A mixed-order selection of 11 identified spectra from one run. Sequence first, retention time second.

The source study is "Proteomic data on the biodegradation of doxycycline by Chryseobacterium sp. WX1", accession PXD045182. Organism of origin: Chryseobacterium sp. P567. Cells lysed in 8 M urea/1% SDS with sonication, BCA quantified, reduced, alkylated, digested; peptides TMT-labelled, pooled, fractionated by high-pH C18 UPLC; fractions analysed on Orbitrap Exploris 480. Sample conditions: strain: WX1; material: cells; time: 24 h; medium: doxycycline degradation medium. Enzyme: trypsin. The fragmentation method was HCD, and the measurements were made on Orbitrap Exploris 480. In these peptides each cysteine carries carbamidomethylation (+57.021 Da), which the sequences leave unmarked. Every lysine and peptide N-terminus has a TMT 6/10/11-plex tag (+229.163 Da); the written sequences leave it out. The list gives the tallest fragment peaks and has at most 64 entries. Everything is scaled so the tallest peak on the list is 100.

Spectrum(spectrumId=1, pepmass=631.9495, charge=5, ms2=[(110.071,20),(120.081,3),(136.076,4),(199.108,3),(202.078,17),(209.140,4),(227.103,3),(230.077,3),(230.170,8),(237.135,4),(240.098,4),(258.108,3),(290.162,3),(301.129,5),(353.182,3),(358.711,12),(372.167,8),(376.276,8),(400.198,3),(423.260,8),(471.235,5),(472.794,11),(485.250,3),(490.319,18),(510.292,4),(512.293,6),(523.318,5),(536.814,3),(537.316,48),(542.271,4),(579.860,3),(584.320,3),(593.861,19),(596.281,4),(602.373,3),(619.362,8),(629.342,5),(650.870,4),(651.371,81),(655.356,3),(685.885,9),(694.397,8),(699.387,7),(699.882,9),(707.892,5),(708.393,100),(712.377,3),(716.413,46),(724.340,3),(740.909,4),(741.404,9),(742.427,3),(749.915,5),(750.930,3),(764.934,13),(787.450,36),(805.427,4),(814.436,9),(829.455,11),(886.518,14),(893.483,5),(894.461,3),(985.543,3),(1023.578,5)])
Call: KEEVEIDNIEQLAYHVAPENK
Reliability: 99%
Identified fragments:
- Imm-H, 110.07
- Imm-Y, 136.08
- PE-28 internal, 199.11
- HV-28 internal, 209.14
- PE internal, 227.10
- DN internal, 230.08
- tag ion, 230.17
- HV internal, 237.14
- EQ-18 internal, 240.10
- EQ internal, 258.11
- YH internal, 301.13
- y4^2, 358.71
- AYH internal, 372.17
- y1, 376.28
- YHV internal, 400.20
- b3^2, 423.26
- AYHV internal, 471.24
- b4^2, 472.79
- LAYH internal, 485.25
- y2, 490.32
- y7^2, 512.29
- b5^2, 537.32
- b6^2, 593.86
- y3, 619.36
- y9^2, 629.34
- b7^2, 651.37
- y10^2, 685.89
- y4-17, 699.39
- b8-17^2, 699.88
- b8^2, 708.39
- y4, 716.41
- y11-18^2, 740.91
- y11-17^2, 741.40
- y11^2, 749.92
- b9^2, 764.93
- y5, 787.45
- y12-18^2, 805.43
- y12^2, 814.44
- b10^2, 829.46
- y6, 886.52
- b11^2, 893.48
- b13^2, 985.54
- y7, 1023.58
Elution time: 39.4 minutes

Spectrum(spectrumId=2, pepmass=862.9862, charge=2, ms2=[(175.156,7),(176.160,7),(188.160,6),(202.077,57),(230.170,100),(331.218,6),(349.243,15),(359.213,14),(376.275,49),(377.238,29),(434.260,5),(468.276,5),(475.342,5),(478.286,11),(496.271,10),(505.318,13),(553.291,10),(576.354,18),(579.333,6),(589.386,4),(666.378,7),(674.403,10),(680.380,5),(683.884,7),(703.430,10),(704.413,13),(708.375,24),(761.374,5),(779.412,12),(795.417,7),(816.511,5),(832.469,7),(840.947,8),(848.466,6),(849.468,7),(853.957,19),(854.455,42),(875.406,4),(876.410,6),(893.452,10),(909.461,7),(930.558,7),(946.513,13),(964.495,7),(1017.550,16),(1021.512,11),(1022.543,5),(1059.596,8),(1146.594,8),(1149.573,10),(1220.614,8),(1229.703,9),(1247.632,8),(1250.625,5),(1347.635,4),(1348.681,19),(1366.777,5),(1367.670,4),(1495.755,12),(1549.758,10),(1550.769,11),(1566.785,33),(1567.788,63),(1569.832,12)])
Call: EHGIENINNVK
Reliability: 99%
Identified fragments:
- tag ion, 230.17
- a1, 331.22
- b1, 359.21
- y1, 376.28
- a2, 468.28
- y2, 475.34
- b2, 496.27
- b3, 553.29
- y3, 589.39
- b4, 666.38
- y10^2, 683.88
- y4, 703.43
- b5, 795.42
- y5, 816.51
- b6, 909.46
- y6, 930.56
- b7, 1022.54
- y7, 1059.60
- y9, 1229.70
- b9, 1250.63
Elution time: 21.1 minutes

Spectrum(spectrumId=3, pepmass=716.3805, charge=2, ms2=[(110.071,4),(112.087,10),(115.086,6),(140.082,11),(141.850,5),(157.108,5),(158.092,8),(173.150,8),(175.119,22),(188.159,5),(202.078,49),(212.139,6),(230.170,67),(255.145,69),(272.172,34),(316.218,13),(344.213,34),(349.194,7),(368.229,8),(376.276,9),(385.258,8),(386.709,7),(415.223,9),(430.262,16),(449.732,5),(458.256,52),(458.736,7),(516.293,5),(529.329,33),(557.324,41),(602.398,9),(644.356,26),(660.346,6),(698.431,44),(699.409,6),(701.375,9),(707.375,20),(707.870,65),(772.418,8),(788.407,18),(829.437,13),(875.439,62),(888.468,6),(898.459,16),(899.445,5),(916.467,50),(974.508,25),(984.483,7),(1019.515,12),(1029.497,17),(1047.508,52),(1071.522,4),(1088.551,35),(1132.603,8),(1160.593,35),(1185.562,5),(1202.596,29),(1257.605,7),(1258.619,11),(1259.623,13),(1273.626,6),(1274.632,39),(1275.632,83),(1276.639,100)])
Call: NNVSAGGSMLPR
Reliability: 99%
Identified fragments:
- Imm-R-17, 112.09
- y1-18, 157.11
- y1-17, 158.09
- y1, 175.12
- tag ion, 230.17
- y2-17, 255.15
- y2, 272.17
- a1, 316.22
- b1, 344.21
- y3-17, 368.23
- y3, 385.26
- a2, 430.26
- b2, 458.26
- y4, 516.29
- a3, 529.33
- b3, 557.32
- b4, 644.36
- y6, 660.35
- parent-18^2, 707.38
- parent-17^2, 707.87
- b6, 772.42
- y8, 788.41
- b7, 829.44
- y9, 875.44
- a8, 888.47
- b8-18, 898.46
- b8-17, 899.45
- b8, 916.47
- y10, 974.51
- a9, 1019.52
- b9-18, 1029.50
- b9, 1047.51
- y11-17, 1071.52
- y11, 1088.55
- a10, 1132.60
- b10, 1160.59
Elution time: 21.3 minutes

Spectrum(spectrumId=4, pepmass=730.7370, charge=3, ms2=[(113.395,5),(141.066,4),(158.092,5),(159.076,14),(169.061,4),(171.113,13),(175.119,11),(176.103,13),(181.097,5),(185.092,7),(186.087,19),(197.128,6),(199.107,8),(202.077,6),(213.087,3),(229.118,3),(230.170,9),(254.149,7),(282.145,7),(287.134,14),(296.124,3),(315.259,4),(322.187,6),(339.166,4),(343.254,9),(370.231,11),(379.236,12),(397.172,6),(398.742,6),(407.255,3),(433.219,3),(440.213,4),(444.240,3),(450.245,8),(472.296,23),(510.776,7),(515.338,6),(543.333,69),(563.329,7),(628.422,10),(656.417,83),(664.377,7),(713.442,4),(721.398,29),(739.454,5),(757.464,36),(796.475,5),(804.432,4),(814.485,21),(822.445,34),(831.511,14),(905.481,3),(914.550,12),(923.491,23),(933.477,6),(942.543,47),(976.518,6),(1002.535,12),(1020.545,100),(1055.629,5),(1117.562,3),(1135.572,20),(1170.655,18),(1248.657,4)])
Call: IEAITGQIDPTTGTIQFR
Reliability: 99%
Identified fragments:
- TG-18 internal, 141.07
- y1-17, 158.09
- TG internal, 159.08
- PT-28 internal, 171.11
- y1, 175.12
- PT-18 internal, 181.10
- DP-28 internal, 185.09
- GQ internal, 186.09
- PT internal, 199.11
- DP internal, 213.09
- ID internal, 229.12
- tag ion, 230.17
- TGQ internal, 287.13
- a1, 315.26
- y2, 322.19
- b1, 343.25
- y3-17, 433.22
- y3, 450.25
- b2, 472.30
- y9^2, 510.78
- a3, 515.34
- b3, 543.33
- y4, 563.33
- a4, 628.42
- b4, 656.42
- y5, 664.38
- y6, 721.40
- b5-18, 739.45
- b5, 757.46
- b6-18, 796.48
- y7-18, 804.43
- b6, 814.49
- y7, 822.45
- y8-18, 905.48
- a7, 914.55
- y8, 923.49
- b7, 942.54
- y9-18, 1002.54
- y9, 1020.55
- b8, 1055.63
- y10-18, 1117.56
- y10, 1135.57
- b9, 1170.66
- y11, 1248.66
Elution time: 38.9 minutes

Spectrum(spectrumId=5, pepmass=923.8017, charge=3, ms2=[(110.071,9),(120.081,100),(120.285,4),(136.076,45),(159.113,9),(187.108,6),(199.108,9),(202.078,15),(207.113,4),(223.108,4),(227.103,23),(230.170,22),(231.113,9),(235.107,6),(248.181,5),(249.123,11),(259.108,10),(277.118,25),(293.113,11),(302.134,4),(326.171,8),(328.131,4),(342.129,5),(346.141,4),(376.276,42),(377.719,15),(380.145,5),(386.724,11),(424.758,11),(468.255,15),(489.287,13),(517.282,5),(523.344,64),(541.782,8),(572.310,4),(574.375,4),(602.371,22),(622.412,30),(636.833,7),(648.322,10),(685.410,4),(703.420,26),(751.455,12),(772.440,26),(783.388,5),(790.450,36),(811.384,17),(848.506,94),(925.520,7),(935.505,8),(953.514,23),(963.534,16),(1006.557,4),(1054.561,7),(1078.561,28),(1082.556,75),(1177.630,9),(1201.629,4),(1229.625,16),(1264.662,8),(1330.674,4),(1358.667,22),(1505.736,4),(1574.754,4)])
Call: TGTITSYEFEFSVDDPEVFK
Reliability: 99%
Identified fragments:
- Imm-F, 120.08
- Imm-Y, 136.08
- SV-28 internal, 159.11
- SV internal, 187.11
- PE-28 internal, 199.11
- FS-28 internal, 207.11
- PE internal, 227.10
- tag ion, 230.17
- FS internal, 235.11
- EF-28 internal, 249.12
- EF-18 internal, 259.11
- EF internal, 277.12
- YE internal, 293.11
- SVD internal, 302.13
- PEV internal, 326.17
- DPE internal, 342.13
- y1, 376.28
- SYE internal, 380.15
- y5^2, 424.76
- b3, 489.29
- y2, 523.34
- a4, 574.38
- b4, 602.37
- y3, 622.41
- b5-18, 685.41
- b5, 703.42
- y4, 751.46
- b6-18, 772.44
- b6, 790.45
- y5, 848.51
- a7, 925.52
- b7-18, 935.51
- b7, 953.51
- y6, 963.53
- a8, 1054.56
- y7, 1078.56
- b8, 1082.56
- y8, 1177.63
- a9, 1201.63
- b9, 1229.63
- y9, 1264.66
- a10, 1330.67
- b10, 1358.67
- b11, 1505.74
- b12-18, 1574.75
Elution time: 42.1 minutes

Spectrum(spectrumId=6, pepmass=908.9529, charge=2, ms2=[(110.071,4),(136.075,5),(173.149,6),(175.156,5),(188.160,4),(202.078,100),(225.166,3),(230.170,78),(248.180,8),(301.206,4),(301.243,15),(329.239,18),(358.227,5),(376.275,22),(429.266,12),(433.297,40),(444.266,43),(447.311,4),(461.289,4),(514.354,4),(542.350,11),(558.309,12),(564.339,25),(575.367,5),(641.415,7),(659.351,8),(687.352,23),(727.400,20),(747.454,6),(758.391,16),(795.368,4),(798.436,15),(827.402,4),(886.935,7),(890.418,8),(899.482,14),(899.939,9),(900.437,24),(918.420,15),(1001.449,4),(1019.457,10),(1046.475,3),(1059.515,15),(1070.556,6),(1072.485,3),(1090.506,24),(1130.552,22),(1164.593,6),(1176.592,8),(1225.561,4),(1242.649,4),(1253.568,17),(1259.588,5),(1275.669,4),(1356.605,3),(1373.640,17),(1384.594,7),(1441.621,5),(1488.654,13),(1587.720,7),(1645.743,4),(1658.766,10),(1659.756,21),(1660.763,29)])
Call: VDNEACTAYMGK
Reliability: 99%
Identified fragments:
- Imm-Y, 136.08
- tag ion, 230.17
- a1, 301.24
- b1, 329.24
- y1, 376.28
- y2, 433.30
- b2, 444.27
- b3, 558.31
- y3, 564.34
- b4, 687.35
- y4, 727.40
- b5, 758.39
- y5, 798.44
- a6, 890.42
- y6, 899.48
- parent-18^2, 899.94
- parent-17^2, 900.44
- b6, 918.42
- b7-18, 1001.45
- b7, 1019.46
- y7, 1059.52
- b8-18, 1072.49
- b8, 1090.51
- y8, 1130.55
- b9, 1253.57
- y9, 1259.59
- y10-17, 1356.61
- y10, 1373.64
- b10, 1384.59
- b11, 1441.62
- y11, 1488.65
Elution time: 25.3 minutes

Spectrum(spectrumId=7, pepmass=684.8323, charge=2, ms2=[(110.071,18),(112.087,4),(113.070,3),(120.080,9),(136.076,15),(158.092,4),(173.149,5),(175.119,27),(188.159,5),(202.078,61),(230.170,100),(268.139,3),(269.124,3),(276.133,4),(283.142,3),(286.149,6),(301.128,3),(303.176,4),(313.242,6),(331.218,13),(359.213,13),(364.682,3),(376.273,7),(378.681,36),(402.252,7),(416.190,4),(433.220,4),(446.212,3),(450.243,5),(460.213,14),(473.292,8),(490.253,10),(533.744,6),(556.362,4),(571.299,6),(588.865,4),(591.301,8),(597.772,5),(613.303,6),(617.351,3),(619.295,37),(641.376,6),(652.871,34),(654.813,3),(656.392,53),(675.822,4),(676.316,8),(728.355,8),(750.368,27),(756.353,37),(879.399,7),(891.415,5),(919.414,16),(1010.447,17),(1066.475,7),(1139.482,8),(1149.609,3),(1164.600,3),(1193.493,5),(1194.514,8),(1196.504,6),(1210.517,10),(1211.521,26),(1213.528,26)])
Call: EMEHYFQR
Reliability: 99%
Identified fragments:
- Imm-H, 110.07
- Imm-R-17, 112.09
- Imm-F, 120.08
- Imm-Y, 136.08
- y1-17, 158.09
- y1, 175.12
- tag ion, 230.17
- FQ internal, 276.13
- y2-17, 286.15
- HY internal, 301.13
- y2, 303.18
- a1, 331.22
- b1, 359.21
- b4^2, 378.68
- y3-17, 433.22
- y3, 450.24
- b5^2, 460.21
- b2, 490.25
- b6^2, 533.74
- a3, 591.30
- b7^2, 597.77
- y4, 613.30
- b3, 619.30
- parent-18^2, 675.82
- parent-17^2, 676.32
- a4, 728.36
- y5, 750.37
- b4, 756.35
- y6, 879.40
- a5, 891.42
- b5, 919.41
- y7, 1010.45
- b6, 1066.48
Elution time: 21.0 minutes

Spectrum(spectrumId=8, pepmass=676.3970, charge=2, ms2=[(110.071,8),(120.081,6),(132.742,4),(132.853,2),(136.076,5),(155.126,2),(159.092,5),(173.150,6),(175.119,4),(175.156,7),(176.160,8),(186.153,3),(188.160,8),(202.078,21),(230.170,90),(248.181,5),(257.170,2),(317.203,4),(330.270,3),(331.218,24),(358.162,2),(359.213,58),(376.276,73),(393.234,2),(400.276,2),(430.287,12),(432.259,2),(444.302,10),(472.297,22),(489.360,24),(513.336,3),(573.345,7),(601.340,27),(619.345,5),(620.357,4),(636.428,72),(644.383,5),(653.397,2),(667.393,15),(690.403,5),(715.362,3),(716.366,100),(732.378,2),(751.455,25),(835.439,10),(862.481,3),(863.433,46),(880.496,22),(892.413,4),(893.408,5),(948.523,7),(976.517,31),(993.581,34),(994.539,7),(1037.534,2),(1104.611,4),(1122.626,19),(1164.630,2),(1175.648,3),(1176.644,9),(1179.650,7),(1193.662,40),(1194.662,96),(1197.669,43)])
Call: EIEDFIK
Reliability: 99%
Identified fragments:
- Imm-F, 120.08
- tag ion, 230.17
- a1, 331.22
- IED internal, 358.16
- b1, 359.21
- y1, 376.28
- a2, 444.30
- b2, 472.30
- y2, 489.36
- a3, 573.35
- b3, 601.34
- y3, 636.43
- parent-18^2, 667.39
- b4, 716.37
- y4, 751.46
- a5, 835.44
- y5-18, 862.48
- b5, 863.43
- y5, 880.50
- a6, 948.52
- b6, 976.52
- y6, 993.58
Elution time: 36.0 minutes

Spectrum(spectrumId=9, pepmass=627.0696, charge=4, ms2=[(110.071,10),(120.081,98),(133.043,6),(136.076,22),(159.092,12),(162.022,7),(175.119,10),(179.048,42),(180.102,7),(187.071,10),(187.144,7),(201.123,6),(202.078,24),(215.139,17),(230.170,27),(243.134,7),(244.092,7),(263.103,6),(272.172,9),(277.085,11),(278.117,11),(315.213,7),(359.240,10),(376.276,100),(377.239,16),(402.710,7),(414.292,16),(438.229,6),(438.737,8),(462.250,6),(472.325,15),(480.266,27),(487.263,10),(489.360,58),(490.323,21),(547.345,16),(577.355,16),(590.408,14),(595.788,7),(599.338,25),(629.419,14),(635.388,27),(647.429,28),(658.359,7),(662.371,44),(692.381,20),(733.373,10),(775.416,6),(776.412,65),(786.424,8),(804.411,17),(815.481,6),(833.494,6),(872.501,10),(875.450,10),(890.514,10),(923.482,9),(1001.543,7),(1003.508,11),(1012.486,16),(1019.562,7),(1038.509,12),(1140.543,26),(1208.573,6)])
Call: FLGDNFDTSLM[Oxidation]EGGEGTLK
Reliability: 99%
Identified fragments:
- Imm-F, 120.08
- EG internal, 187.07
- TL-28 internal, 187.14
- SL internal, 201.12
- TL internal, 215.14
- tag ion, 230.17
- EGG internal, 244.09
- FD internal, 263.10
- M[Oxidation]E internal, 277.09
- y4-18^2, 315.21
- y1, 376.28
- b1, 377.24
- y2, 489.36
- b2, 490.32
- b3, 547.35
- y3, 590.41
- y4-18, 629.42
- y4, 647.43
- b4, 662.37
- b5, 776.41
- y6-18, 815.48
- y6, 833.49
- y7-18, 872.50
- y7, 890.51
- b6, 923.48
- y8-18, 1001.54
- y8, 1019.56
- b7, 1038.51
- b9-18, 1208.57
Elution time: 39.1 minutes

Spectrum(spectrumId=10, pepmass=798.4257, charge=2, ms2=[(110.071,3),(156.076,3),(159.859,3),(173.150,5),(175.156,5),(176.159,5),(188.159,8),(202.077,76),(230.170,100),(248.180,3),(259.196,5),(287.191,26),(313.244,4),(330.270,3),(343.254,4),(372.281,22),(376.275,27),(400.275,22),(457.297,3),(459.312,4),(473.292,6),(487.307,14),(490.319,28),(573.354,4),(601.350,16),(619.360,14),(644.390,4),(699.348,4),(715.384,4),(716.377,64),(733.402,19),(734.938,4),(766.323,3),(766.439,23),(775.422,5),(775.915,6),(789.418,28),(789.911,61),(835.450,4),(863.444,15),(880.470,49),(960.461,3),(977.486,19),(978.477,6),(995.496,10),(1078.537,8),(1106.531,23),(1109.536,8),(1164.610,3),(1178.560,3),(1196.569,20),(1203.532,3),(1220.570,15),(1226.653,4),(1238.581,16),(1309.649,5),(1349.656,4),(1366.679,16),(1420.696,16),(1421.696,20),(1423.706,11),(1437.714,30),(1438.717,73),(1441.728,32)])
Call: GLSNDFNENK
Reliability: 99%
Identified fragments:
- tag ion, 230.17
- a1, 259.20
- b1, 287.19
- a2, 372.28
- y1, 376.28
- b2, 400.28
- a3, 459.31
- y2-17, 473.29
- b3, 487.31
- y2, 490.32
- a4, 573.35
- b4, 601.35
- y3, 619.36
- b5-17, 699.35
- b5, 716.38
- y4, 733.40
- parent-18^2, 789.42
- parent-17^2, 789.91
- a6, 835.45
- b6, 863.44
- y5, 880.47
- b7-17, 960.46
- b7, 977.49
- y6-17, 978.48
- y6, 995.50
- a8, 1078.54
- b8, 1106.53
- y7, 1109.54
- y8-18, 1178.56
- y8, 1196.57
- b9, 1220.57
- y9, 1309.65
Elution time: 24.3 minutes

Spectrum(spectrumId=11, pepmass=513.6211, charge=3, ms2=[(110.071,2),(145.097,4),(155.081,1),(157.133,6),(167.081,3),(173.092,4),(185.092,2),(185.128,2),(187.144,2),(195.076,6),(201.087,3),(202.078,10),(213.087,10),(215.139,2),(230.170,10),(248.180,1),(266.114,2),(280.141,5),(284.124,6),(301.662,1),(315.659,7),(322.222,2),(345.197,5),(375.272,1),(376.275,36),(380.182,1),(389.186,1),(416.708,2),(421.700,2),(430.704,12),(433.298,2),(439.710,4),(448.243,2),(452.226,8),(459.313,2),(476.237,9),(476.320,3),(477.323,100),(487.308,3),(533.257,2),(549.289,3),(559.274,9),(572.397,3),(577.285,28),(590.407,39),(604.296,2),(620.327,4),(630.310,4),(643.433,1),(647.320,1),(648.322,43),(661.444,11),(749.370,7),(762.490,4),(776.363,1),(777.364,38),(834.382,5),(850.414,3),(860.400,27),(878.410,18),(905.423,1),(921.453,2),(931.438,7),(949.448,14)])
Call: DMTAETAITK
Reliability: 99%
Identified fragments:
- TA-28 internal, 145.10
- TA-18 internal, 155.08
- AI-28 internal, 157.13
- TA internal, 173.09
- AI internal, 185.13
- IT-28 internal, 187.14
- AE internal, 201.09
- IT internal, 215.14
- tag ion, 230.17
- y4-18^2, 322.22
- b1, 345.20
- y1, 376.28
- a2, 448.24
- y2-18, 459.31
- b2, 476.24
- y2, 477.32
- a3, 549.29
- b3-18, 559.27
- y3-18, 572.40
- b3, 577.29
- y3, 590.41
- a4, 620.33
- b4-18, 630.31
- y4-18, 643.43
- b4, 648.32
- y4, 661.44
- a5, 749.37
- y5, 762.49
- b5, 777.36
- a6, 850.41
- b6-18, 860.40
- b6, 878.41
- a7, 921.45
- b7-18, 931.44
- b7, 949.45
Elution time: 26.1 minutes